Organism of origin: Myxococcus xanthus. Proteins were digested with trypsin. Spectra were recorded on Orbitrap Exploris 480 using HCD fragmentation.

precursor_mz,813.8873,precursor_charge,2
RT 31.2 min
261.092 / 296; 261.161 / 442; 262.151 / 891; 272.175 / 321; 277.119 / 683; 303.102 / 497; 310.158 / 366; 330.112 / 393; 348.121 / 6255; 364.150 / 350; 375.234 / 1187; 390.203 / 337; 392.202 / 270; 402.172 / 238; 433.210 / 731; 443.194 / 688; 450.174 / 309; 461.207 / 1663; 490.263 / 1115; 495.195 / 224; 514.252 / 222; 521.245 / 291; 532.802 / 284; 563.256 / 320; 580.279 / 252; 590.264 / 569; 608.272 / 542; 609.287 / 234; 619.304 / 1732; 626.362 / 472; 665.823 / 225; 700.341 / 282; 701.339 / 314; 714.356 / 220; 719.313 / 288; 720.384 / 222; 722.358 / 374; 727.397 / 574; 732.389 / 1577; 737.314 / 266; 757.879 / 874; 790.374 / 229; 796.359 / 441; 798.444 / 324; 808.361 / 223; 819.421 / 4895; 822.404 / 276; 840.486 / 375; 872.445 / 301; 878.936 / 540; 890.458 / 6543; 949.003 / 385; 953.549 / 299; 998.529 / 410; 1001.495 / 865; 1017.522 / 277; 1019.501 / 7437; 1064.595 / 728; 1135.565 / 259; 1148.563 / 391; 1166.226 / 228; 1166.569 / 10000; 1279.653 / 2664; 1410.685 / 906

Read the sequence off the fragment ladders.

The precursor at m/z 813.8873, charge 2+, has a neutral mass of 1625.760 Da.

y ladder, starting at 19.018 for water plus a proton, read from the C-terminus:
y2 262.151: +243.133 = a gap consistent with D + K, or R + S
y3 375.234: +113.083 = L/I
y4 490.263: +115.029 = D
y5 619.304: +129.041 = E
y6 732.389: +113.085 = L/I
y7 819.421: +87.032 = S
y8 890.458: +71.037 = A
y9 1019.501: +129.043 = E
y10 1166.569: +147.068 = F
y11 1279.653: +113.084 = L/I
y12 1410.685: +131.032 = M
Going from the last y ion to the whole peptide (MH+): 216.08 = a gap consistent with D + T, or E + S

b series | from N-terminus | start H+ (1.007):
b? 348.121: +347.114 = an open gap
b? 461.207: +113.086 = L/I
b? 608.272: +147.065 = F
b? 737.314: +129.042 = E
b? 808.361: +71.047 = A

Reading, N- to C-terminus: [216.08]MLFEASLEDL[243.133] (unresolved stretches are given as masses). Any L could be I.

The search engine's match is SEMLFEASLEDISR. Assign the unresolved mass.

216.08 = SE (calculated 216.075)
243.133 = SR (calculated 243.133)
Calculated mass 1625.761 Da; observed 1625.760 Da.

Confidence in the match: 99%
Assignments: y10 1166.57 | y9 1019.50 | y8 890.46 | b3 348.12 | y7 819.42 | y11 1279.65 | y5 619.30 | b4 461.21 | y6 732.39 | y3 375.23 | y4 490.26 | y12 1410.69 | y2 262.15 | y9-H2O 1001.50 | a4 433.21 | b4-H2O 443.19 | int FE 277.12 | b5-H2O 590.26 | b5 608.27 | int LF 261.16 | b3-H2O 330.11 | y10-H2O 1148.56 | int LFE 390.20 | y8-H2O 872.45 | int EM 261.09 | int EMLF 521.25 | b6-H2O 719.31 | int MLF 392.20 | b6 737.31 | a5 580.28 | b7 808.36